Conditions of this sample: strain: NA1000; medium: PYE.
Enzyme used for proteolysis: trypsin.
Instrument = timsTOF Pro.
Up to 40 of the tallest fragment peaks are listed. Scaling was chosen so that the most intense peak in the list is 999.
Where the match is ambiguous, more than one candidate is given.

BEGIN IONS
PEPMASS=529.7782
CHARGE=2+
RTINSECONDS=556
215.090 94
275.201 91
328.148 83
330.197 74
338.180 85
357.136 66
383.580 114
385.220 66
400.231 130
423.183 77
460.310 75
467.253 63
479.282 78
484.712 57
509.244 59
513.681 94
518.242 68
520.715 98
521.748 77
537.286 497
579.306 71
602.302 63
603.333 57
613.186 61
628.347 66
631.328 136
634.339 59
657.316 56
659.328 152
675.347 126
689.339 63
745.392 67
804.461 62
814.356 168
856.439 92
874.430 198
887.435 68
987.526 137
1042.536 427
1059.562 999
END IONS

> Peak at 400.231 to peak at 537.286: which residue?
The interval measures 137.055 and matches histidine (H), residue mass 137.059.

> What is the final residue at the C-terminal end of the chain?
Residue: arginine (R).

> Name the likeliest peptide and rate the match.
ALEAHHAPGR
Est. probability: 99%

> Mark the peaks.
ion	m/z
y4	400.231
y5	537.286
y6-NH3	657.316
b6	659.328
y7	745.392
y8	874.430
y9	987.526

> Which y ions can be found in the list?
y4, y5, y7, y8 and y9.

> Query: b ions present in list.
b6.